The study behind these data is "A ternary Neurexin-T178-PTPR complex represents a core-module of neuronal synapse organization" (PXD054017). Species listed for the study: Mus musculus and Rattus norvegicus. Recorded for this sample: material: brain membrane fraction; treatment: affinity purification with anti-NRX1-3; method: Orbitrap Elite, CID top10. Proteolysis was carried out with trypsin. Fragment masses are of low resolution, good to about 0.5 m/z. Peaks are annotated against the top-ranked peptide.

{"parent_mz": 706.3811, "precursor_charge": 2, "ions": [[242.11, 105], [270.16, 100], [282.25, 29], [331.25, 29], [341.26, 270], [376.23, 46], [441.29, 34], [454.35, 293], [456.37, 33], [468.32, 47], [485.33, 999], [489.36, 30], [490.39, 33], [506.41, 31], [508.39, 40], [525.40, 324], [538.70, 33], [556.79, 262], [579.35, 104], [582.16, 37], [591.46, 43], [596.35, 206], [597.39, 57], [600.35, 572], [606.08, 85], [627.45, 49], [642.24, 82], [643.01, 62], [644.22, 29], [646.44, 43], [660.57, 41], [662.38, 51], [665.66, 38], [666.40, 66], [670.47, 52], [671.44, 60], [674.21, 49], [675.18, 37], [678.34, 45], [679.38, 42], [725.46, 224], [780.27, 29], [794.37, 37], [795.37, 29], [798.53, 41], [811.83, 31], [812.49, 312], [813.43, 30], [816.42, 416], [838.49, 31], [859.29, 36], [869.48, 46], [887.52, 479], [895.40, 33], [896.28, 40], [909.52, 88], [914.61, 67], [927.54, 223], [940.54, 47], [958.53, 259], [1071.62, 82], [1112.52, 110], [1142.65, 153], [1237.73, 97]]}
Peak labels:
485.33,y(4)
600.35,y(5) +D
816.42,y(7) +ES
887.52,y(8) +A
958.53,y(9) +A
1071.62,y(10) +L
1142.65,y(11) +A
270.16,b(2) +(+57.02)-VL
341.26,b(3) +A
454.35,b(4) +L
525.40,b(5) +A
596.35,b(6) +A
725.46,b(7) +E
812.49,b(8) +S
927.54,b(9) +D
1237.73,b(12) +PNV
468.32,y(4)-NH3
869.48,y(8)-H2O
940.54,y(9)-H2O
508.39,b(5)-NH3
579.35,b(6)-NH3
909.52,b(9)-H2O
242.11,a(2)
597.39,b(6) M+1
813.43,b(8) M+1
Likeliest peptide: (+57.02)-VLALAAESDPNVR 0.75